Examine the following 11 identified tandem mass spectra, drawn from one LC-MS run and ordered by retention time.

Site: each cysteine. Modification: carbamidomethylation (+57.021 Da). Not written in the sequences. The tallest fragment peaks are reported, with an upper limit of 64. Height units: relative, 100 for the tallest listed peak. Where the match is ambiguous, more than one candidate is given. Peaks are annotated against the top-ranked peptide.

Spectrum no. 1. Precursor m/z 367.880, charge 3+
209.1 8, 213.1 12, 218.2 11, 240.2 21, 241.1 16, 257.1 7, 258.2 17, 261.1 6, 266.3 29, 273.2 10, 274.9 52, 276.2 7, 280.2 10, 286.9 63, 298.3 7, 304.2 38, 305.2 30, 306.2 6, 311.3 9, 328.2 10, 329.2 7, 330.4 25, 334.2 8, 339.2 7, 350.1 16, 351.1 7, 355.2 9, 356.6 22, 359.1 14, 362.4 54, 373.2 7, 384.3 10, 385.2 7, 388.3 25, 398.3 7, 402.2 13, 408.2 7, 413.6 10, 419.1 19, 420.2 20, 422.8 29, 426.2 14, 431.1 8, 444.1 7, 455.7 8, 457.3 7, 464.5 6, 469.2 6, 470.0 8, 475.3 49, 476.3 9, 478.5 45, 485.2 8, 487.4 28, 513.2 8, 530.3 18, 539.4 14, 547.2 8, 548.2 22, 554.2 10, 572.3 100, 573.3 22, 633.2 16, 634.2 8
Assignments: 218.2 -> y2 +AK | 274.9 -> y3 +G | 388.3 -> y4 +L | 475.3 -> y5 +S | 572.3 -> y6 +P | 286.9 -> y6^2+ | 422.8 -> y9^2+ +SGK | 487.4 -> y10^2+ +E | 258.2 -> b2 +KE | 402.2 -> b4 +SG | 530.3 -> b5 +K | 478.5 -> b10^2+ | 328.2 -> b3-NH3 | 476.3 -> y5 isotope | 573.3 -> y6 isotope
First choice: KESGKPSLGAK
Estimated confidence: 99%

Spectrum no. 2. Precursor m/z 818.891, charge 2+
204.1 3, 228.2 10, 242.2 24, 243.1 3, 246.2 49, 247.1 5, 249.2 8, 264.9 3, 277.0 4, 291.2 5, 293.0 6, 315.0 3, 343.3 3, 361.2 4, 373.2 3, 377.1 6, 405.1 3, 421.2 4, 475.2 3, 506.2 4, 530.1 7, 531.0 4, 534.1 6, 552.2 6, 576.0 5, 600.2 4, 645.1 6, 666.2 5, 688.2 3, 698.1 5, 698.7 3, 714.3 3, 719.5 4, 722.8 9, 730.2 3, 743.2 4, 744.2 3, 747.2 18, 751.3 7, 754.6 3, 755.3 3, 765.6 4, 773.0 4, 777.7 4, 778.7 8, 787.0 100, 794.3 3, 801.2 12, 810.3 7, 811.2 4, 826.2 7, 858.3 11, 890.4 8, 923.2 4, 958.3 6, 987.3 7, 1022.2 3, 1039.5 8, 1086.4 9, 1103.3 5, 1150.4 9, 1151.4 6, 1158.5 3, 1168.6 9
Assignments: 246.2 -> y2 +VK | 361.2 -> y3 +D | 475.2 -> y4 +N | 890.4 -> y8 | 242.2 -> b3 +GAI | 405.1 -> b4 +Y | 534.1 -> b5 +E | 747.2 -> b7 +GR | 958.3 -> b9 +PN | 228.2 -> y2-H2O | 1086.4 -> y10-NH3 | 730.2 -> b7-NH3 | 377.1 -> a4 | 506.2 -> a5
First choice: GAIYEGRPNGM[+15.9949]NDVK
Estimated confidence: 99%

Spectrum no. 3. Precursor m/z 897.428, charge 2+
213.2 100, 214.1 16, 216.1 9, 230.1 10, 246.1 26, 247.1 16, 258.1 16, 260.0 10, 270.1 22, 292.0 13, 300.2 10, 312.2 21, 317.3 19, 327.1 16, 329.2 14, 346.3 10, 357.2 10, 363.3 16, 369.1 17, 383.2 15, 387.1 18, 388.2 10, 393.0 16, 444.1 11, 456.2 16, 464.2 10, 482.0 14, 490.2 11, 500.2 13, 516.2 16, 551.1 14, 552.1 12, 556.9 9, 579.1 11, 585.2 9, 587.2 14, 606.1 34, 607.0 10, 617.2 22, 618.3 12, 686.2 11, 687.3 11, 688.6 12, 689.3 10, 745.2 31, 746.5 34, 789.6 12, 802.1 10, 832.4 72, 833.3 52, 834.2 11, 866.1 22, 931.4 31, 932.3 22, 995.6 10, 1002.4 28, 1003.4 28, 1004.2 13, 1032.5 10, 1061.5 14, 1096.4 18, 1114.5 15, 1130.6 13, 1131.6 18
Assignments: 363.3 -> y3 +ESK | 606.1 -> y6 +GGE | 866.1 -> y8 +LM[+15.9949] | 1096.4 -> y10 +TE | 327.1 -> b3 +VVQ | 456.2 -> b4 +E | 585.2 -> b5 +E | 607.0 -> y6 isotope
First choice: VVQEELTELM[+15.9949]GGEESK
Estimated confidence: 90%

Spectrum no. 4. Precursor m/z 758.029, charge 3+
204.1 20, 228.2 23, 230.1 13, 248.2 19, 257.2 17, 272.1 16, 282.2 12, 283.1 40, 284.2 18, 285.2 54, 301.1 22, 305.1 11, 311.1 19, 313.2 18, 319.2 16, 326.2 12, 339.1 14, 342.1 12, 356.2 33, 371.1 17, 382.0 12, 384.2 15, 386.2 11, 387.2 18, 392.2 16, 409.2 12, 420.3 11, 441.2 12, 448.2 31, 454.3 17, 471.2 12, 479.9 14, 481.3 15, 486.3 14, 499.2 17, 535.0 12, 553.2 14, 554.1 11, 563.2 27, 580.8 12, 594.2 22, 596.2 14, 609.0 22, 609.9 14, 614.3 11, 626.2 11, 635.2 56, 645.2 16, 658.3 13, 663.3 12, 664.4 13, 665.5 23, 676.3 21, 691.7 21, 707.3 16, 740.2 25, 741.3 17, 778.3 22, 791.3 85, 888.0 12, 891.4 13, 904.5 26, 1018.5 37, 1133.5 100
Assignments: 204.1 -> y2 +GK | 305.1 -> y3 +T | 392.2 -> y4 +S | 594.2 -> y6 +SD | 707.3 -> y7 +I | 778.3 -> y8 +A | 891.4 -> y9 +I | 311.1 -> b2 +YF | 635.2 -> b10^2+ | 691.7 -> b11^2+ +I | 283.1 -> a2
First choice: YFYHYNAHGDIIAISDSTGK
Estimated confidence: 99%

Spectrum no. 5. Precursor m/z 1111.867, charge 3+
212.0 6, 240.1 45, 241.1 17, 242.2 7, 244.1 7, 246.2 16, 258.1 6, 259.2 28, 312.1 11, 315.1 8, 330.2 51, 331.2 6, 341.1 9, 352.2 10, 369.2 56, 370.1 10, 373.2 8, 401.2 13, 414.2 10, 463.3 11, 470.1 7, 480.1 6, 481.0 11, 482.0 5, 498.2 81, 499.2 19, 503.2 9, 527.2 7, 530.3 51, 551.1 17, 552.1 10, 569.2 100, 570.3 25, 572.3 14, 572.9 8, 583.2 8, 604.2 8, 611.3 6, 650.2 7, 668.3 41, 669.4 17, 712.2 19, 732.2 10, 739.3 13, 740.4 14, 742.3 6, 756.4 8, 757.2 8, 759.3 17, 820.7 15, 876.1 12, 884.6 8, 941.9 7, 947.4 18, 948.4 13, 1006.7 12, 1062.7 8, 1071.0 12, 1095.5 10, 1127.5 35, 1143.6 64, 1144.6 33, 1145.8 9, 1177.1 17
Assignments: 246.2 -> y2 +AR | 503.2 -> y4 +QE | 604.2 -> y5 +T | 732.2 -> y6 +Q | 947.4 -> y8 +SQ | 1143.6 -> y10 +PV | 572.3 -> y10^2+ | 756.4 -> y14^2+ | 820.7 -> y15^2+ +K | 884.6 -> y16^2+ +Q | 941.9 -> y17^2+ +D | 1006.7 -> y18^2+ +E | 1127.5 -> y20^2+ +LQ | 240.1 -> b2 +[-17.0265]-QQ | 369.2 -> b3 +E | 498.2 -> b4 +E | 569.2 -> b5 +A | 668.3 -> b6 +V | 739.3 -> b7 +A | 352.2 -> b3-NH3 | 551.1 -> b5-H2O | 650.2 -> b6-H2O | 212.0 -> a2 | 341.1 -> a3 | 470.1 -> a4 | 370.1 -> b3 isotope | 499.2 -> b4 isotope | 570.3 -> b5 isotope | 669.4 -> b6 isotope | 948.4 -> y8 isotope
First choice: [-17.0265]-QQEEAVAQDVLQEDQKPAAEPVSQQTQEAR
Estimated confidence: 99%

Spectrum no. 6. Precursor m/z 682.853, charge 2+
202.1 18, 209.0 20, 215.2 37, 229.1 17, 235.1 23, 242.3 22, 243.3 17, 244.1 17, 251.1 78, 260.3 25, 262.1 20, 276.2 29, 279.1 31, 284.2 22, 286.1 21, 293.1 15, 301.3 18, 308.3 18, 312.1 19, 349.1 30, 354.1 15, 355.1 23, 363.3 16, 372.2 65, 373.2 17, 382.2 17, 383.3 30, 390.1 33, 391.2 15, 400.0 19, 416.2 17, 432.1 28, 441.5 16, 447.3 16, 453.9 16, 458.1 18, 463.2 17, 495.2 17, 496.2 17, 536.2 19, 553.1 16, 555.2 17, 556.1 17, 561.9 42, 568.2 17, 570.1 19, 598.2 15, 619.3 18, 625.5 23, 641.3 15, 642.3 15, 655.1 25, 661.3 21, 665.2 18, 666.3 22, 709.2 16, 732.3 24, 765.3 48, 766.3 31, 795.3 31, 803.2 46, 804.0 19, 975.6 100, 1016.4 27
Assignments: 432.1 -> y3 +WVK | 661.3 -> y5 +TQ | 732.3 -> y6 +A | 803.2 -> y7 +A | 1016.4 -> y9 +NV | 202.1 -> b2 +NS | 349.1 -> b3 +F | 463.2 -> b4 +N | 561.9 -> b5 +V
First choice: NSFNVAATQWVK
Estimated confidence: 90%

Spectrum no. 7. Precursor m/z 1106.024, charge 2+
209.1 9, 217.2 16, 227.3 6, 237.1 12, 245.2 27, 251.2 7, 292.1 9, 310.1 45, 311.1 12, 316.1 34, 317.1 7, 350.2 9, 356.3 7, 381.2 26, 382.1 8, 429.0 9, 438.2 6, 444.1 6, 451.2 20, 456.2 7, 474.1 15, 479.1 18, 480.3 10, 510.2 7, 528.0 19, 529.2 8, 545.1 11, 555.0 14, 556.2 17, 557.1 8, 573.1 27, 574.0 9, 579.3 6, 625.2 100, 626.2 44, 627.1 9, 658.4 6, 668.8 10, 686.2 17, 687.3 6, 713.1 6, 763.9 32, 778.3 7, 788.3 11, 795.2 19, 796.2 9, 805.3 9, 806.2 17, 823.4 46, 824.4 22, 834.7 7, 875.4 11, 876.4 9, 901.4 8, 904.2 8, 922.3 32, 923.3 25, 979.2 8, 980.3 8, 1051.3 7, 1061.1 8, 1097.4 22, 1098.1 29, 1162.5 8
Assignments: 310.1 -> y2 +YK | 381.2 -> y3 +A | 625.2 -> y5 +PF | 788.3 -> y6 +Y | 875.4 -> y7 +S | 763.9 -> y14^2+ | 474.1 -> b4 | 573.1 -> b5 +V | 686.2 -> b6 +L | 823.4 -> b7 +H | 922.3 -> b8 +V | 979.2 -> b9 +G | 668.8 -> b13^2+ | 292.1 -> y2-H2O | 510.2 -> y4-H2O | 456.2 -> b4-H2O | 556.2 -> b5-NH3 | 805.3 -> b7-H2O | 806.2 -> b7-NH3 | 545.1 -> a5 | 658.4 -> a6 | 795.2 -> a7 | 382.1 -> y3 isotope | 557.1 -> b5-NH3 isotope | 574.0 -> b5 isotope | 626.2 -> y5 isotope | 687.3 -> b6 isotope | 824.4 -> b7 isotope
First choice: EDDNVLHVGATGQSYPFAYK
Estimated confidence: 99%

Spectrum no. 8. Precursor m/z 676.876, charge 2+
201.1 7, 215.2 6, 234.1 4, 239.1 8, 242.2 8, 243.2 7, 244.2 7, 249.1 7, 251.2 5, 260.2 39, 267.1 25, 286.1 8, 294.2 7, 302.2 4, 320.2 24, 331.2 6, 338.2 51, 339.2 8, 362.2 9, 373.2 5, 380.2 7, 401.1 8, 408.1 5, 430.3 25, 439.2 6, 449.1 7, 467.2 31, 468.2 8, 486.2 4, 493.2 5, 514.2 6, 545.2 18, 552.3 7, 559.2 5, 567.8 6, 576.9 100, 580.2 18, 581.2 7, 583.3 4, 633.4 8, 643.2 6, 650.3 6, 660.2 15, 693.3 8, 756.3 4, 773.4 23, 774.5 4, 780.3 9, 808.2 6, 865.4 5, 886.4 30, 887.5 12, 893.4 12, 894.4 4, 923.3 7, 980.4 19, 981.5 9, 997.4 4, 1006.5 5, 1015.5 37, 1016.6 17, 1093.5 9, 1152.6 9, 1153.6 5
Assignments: 260.2 -> y2 +LK | 373.2 -> y3 +I | 430.3 -> y4 +G | 545.2 -> y5 +D | 660.2 -> y6 +D | 773.4 -> y7 +L | 886.4 -> y8 +L | 1015.5 -> y9 +E | 1152.6 -> y10 +H | 576.9 -> y10^2+ | 633.4 -> y11^2+ +L | 201.1 -> b2 +SL | 338.2 -> b3 +H | 467.2 -> b4 +E | 580.2 -> b5 +L | 693.3 -> b6 +L | 923.3 -> b8 +DD | 980.4 -> b9 +G | 1093.5 -> b10 +I | 242.2 -> y2-H2O | 643.2 -> y6-NH3 | 756.3 -> y7-NH3 | 997.4 -> y9-H2O | 320.2 -> b3-H2O | 449.1 -> b4-H2O | 439.2 -> a4 | 552.3 -> a5 | 468.2 -> b4 isotope | 581.2 -> b5 isotope | 774.5 -> y7 isotope | 887.5 -> y8 isotope | 981.5 -> b9 isotope | 1016.6 -> y9 isotope | 1153.6 -> y10 isotope
First choice: SLHELLDDGILK
Estimated confidence: 99%

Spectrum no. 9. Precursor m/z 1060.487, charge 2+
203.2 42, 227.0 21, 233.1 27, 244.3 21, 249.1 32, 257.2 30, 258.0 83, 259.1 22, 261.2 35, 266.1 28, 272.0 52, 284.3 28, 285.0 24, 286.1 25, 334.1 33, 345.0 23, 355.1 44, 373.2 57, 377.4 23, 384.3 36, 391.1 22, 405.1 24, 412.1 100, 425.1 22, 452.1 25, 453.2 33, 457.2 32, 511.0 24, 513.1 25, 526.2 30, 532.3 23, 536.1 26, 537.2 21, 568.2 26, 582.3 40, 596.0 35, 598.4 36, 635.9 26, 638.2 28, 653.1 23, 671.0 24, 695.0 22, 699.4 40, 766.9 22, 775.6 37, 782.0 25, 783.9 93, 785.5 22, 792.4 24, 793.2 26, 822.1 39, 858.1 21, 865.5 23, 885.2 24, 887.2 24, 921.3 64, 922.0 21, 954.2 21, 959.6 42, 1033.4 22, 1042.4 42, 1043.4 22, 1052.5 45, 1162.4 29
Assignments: 412.1 -> y3 +HQK | 598.4 -> y4 +W | 921.3 -> y6 +HW | 1162.4 -> y8 +IQ | 783.9 -> y11^2+ +FQE | 865.5 -> y12^2+ +Y | 959.6 -> y14^2+ +ST | 391.1 -> b4 | 272.0 -> b3-H2O | 536.1 -> b5-H2O
First choice: SDSTYFQEIQHWWHQK
Estimated confidence: 90%

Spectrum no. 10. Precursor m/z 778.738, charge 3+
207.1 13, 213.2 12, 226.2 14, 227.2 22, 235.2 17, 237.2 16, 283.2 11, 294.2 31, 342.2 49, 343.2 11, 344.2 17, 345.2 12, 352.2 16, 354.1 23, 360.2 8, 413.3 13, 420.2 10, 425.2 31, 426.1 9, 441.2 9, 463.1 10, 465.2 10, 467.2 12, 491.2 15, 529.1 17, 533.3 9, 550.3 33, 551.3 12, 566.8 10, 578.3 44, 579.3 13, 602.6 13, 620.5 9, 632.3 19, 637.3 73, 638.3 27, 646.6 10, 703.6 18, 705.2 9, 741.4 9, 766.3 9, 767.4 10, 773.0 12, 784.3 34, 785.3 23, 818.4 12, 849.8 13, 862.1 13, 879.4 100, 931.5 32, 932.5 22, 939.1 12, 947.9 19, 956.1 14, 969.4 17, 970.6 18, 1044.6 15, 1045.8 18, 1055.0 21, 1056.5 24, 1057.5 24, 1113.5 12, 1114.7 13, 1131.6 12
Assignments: 294.2 -> y2 +FK | 425.2 -> y3 +M | 213.2 -> y3^2+ | 637.3 -> y5 +PD | 784.3 -> y6 +F | 969.4 -> y8 +GK | 1056.5 -> y9 +S | 602.6 -> y10^2+ +F | 879.4 -> y16^2+ | 947.9 -> y17^2+ +H | 227.2 -> b2 +LL | 342.2 -> b3 +D | 441.2 -> b4 +V | 578.3 -> b5 +H | 931.5 -> b9 | 1044.6 -> b10 +I | 1131.6 -> b11 +S | 413.3 -> a4 | 550.3 -> a5 | 566.8 -> b11^2+ or b16^3+ | 766.3 -> y14^2+ or y6-H2O | 773.0 -> p-H2O^3+ | 426.1 -> y3 isotope | 579.3 -> b5 isotope | 638.3 -> y5 isotope | 932.5 -> b9 isotope
First choice: LLDVHPQGAISFSGKFPDMFK
Estimated confidence: 99%

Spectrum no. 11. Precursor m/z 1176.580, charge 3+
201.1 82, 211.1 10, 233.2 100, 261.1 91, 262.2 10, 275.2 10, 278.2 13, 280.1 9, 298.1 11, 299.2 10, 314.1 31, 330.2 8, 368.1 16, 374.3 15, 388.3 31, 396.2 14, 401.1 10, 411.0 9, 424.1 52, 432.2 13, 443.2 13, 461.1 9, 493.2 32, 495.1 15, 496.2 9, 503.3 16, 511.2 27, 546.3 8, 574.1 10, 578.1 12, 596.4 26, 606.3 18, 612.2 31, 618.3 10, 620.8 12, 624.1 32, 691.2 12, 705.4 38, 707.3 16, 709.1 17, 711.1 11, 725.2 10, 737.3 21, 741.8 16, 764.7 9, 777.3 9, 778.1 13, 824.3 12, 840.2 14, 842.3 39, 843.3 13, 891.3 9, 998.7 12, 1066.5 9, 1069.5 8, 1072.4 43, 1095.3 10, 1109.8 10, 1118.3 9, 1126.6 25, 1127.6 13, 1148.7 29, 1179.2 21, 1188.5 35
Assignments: 275.2 -> y2 +KK | 388.3 -> y3 +L | 503.3 -> y4 +D | 618.3 -> y5 +D | 705.4 -> y6 +S | 842.3 -> y7 +H | 1069.5 -> y9 +NI | 1126.6 -> y10 +G | 620.8 -> y11^2+ +N | 891.3 -> y16^2+ | 998.7 -> y18^2+ +LT | 1188.5 -> y21^2+ +YDT | 1072.4 -> y28^3+ | 201.1 -> b2 +AE | 314.1 -> b3 +L | 737.3 -> b6 +PYY | 824.3 -> b7 +S | 546.3 -> a5 | 843.3 -> y7 isotope | 1127.6 -> y10 isotope
First choice: AELPYYSLTDYDTLTEVALENGNIHSDDLKK
Estimated confidence: 99%

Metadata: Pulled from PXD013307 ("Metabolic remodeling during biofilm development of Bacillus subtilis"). Species sampled: Bacillus subtilis subsp. subtilis NCIB 3610 = ATCC 6051 = DSM 10. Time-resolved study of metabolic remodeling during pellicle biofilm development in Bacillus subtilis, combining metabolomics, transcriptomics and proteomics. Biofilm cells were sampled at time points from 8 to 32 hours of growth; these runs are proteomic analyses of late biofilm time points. Conditions of this sample: strain: NCIB 3610; material: pellicle biofilm cells; time: 32 h. Protein digestion was performed with trypsin. Fragmentation was done with HCD. Fragment m/z values are accurate only to about 0.5.